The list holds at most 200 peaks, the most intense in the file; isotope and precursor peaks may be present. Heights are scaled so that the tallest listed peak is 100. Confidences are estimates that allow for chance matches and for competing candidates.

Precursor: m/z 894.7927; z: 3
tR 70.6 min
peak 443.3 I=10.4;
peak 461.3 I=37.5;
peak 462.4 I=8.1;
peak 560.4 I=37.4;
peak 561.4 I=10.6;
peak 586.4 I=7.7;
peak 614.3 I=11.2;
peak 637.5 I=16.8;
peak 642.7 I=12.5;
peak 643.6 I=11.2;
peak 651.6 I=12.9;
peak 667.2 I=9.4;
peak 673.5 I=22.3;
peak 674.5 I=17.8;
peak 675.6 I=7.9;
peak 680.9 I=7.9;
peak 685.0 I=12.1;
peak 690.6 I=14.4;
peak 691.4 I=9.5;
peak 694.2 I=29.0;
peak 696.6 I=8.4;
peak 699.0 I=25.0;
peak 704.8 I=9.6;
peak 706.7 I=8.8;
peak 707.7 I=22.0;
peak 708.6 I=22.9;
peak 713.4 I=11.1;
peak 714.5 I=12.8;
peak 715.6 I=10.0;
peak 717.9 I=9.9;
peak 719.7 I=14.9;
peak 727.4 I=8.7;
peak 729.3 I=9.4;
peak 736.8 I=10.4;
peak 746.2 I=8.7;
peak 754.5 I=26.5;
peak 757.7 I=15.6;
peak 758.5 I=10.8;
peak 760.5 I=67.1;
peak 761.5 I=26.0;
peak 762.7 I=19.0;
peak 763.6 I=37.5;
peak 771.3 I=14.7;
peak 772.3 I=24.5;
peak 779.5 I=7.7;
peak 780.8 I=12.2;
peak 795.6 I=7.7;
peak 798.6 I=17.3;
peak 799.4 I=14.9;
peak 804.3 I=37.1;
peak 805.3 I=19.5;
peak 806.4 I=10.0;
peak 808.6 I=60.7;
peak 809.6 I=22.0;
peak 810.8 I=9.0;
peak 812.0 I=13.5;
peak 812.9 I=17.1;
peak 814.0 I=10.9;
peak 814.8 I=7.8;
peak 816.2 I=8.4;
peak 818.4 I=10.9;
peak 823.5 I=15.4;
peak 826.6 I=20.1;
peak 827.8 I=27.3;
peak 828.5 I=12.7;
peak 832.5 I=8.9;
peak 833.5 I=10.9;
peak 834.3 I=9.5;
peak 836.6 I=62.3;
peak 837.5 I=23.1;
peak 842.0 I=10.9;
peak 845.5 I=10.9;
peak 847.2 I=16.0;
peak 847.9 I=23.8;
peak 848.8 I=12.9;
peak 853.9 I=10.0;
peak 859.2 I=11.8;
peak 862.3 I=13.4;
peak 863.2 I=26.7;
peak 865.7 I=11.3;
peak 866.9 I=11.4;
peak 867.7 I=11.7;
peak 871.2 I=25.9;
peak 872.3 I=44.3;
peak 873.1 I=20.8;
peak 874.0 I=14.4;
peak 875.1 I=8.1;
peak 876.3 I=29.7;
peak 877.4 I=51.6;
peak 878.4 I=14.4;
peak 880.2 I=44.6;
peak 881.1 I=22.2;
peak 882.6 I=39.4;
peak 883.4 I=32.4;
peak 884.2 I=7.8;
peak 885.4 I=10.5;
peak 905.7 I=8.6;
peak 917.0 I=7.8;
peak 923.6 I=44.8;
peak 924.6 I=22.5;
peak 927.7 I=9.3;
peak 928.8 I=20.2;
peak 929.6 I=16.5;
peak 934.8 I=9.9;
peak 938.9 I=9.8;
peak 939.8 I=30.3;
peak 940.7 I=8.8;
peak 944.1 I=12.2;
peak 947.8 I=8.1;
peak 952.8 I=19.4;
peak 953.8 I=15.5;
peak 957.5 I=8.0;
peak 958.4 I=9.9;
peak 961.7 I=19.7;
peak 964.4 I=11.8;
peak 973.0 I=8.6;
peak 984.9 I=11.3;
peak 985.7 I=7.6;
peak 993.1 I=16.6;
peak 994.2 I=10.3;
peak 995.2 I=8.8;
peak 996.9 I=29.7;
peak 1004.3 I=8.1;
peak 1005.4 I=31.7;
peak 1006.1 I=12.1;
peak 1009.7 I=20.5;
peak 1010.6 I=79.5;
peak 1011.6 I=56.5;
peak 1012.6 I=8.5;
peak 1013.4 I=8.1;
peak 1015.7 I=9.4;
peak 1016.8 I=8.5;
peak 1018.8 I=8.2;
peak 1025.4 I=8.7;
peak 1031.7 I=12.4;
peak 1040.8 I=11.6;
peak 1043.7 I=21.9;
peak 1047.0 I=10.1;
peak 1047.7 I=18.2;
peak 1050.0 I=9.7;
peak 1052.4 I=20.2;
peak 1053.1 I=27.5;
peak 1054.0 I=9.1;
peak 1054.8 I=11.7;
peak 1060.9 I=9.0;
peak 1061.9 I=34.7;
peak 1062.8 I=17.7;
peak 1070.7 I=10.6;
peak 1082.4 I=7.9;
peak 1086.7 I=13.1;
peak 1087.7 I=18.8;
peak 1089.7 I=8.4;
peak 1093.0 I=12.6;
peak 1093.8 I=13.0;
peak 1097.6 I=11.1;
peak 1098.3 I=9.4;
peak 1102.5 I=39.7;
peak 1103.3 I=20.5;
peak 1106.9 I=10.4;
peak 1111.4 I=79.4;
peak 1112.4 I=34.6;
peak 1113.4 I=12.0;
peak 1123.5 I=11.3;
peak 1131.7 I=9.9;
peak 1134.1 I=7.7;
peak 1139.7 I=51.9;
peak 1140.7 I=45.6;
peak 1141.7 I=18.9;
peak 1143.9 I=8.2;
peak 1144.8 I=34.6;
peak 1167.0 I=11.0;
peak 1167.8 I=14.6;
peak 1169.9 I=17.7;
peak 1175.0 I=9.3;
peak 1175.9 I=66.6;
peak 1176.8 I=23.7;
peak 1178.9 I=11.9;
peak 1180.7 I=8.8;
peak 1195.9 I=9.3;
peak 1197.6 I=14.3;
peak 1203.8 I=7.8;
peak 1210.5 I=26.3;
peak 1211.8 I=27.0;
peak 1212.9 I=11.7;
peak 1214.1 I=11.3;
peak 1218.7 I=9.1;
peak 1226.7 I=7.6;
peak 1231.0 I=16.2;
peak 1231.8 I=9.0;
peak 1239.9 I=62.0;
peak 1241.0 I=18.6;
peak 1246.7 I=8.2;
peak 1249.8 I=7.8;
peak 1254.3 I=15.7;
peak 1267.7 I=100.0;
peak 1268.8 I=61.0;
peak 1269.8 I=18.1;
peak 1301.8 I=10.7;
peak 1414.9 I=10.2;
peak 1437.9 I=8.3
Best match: LKDIN[Deamidated]ELLM[Oxidation]GTGIGAESYSLVEQGK 0.50; alternatively LKDINELLM[Oxidation]GTGIGAESYSLVEQGK selected as M+1 0.20
Either deamidation, or the instrument picked a heavier isotope.
Precursor neutral mass: 2681.356 Da
Identified fragments, taking the likeliest candidate: y4 = 461.3, y4 iso1 = 462.4, y5 = 560.4, y5 iso1 = 561.4, y6 = 673.5, b13++ = 708.6, b6 = 714.5, y14++ = 719.7, y7 = 760.5, y7 iso1 = 761.5, b15-H2O++ = 763.6, y16++ = 798.6, y17++ = 872.3, y8 = 923.6, y8 iso1 = 924.6, y18++ = 928.8, b19++ = 1005.4, y9 = 1010.6, y9 iso1 = 1011.6, b9 = 1087.7, b21++ = 1111.4, y10 = 1139.7, y10 iso1 = 1140.7, b10 = 1144.8, y12 = 1267.7

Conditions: Protein cleavage by trypsin. Peptides were fragmented with CID and the spectra were recorded on LTQ Orbitrap Velos. Fragment masses are of low resolution, good to about 0.5 m/z.